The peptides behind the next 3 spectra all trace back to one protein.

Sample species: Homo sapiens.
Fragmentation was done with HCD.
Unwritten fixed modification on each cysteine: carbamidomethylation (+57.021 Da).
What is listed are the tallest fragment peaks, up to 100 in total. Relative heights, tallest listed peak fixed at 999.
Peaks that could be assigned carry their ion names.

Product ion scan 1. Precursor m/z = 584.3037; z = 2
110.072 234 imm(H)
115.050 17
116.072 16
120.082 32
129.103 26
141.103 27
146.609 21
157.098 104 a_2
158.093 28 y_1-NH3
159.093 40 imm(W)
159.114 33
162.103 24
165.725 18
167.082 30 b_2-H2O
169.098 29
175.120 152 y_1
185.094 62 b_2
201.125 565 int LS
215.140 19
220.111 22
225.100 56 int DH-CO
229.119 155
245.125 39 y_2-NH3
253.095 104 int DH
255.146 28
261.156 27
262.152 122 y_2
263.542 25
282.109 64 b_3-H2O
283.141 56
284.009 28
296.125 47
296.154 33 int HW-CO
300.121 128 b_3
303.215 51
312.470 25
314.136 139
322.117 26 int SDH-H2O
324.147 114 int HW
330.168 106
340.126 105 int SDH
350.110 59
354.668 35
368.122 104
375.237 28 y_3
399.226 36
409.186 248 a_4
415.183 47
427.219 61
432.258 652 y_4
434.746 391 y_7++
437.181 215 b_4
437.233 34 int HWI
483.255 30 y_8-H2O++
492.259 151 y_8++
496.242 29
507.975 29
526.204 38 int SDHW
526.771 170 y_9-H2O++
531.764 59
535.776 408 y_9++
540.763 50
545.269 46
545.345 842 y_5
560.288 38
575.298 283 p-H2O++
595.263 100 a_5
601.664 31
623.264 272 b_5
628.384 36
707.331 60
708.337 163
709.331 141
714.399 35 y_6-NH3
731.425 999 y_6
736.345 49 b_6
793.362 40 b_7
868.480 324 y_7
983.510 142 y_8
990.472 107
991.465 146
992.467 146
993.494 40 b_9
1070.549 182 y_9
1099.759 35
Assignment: PSDHWIGLSR (very strong, 99%)

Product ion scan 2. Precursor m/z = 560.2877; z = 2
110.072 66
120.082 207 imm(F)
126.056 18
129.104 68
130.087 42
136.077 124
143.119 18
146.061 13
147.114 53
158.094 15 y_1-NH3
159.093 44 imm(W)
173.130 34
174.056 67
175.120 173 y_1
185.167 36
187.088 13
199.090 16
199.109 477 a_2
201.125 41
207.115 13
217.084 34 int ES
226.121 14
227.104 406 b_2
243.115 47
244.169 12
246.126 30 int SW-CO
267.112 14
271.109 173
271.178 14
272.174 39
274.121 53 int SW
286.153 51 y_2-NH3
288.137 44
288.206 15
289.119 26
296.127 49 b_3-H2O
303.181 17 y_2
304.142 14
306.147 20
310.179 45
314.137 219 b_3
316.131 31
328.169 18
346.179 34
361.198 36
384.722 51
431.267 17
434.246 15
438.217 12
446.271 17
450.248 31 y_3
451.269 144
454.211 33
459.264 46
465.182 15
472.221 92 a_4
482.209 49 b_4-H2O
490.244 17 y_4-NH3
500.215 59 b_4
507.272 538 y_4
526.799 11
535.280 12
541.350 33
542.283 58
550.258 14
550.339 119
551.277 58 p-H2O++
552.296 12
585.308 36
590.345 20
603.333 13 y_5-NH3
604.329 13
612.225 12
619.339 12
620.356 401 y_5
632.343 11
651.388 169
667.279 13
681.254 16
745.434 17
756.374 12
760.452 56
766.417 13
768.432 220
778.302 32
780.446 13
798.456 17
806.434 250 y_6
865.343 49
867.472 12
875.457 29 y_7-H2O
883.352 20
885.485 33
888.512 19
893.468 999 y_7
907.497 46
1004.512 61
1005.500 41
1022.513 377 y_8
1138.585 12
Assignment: PESWIGFQR (very strong, 99%)

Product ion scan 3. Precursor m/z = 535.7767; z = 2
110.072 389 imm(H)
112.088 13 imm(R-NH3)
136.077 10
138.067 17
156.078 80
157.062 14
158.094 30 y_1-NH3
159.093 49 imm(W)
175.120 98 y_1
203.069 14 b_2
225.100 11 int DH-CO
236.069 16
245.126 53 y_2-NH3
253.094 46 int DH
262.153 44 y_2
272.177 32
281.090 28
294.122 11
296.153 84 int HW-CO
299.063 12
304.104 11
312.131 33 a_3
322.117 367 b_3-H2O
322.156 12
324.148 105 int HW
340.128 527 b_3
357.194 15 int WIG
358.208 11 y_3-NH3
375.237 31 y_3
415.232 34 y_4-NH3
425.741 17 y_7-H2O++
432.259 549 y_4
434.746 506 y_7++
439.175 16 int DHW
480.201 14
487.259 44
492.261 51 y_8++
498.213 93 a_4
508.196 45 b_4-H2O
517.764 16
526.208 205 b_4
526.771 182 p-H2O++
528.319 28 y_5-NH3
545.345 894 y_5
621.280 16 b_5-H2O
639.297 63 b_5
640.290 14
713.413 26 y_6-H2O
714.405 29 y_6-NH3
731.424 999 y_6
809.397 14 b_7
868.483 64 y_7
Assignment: SDHWIGLSR (very strong, 99%)

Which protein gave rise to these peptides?
C-type lectin domain family 2 member D (CLEC2D, Q9UHP7).

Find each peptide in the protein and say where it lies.
PESWIGFQR (76-84), PSDHWIGLSR (128-137), SDHWIGLSR (129-137).

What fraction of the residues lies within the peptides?
Together they cover 19 out of 191 residues (10%).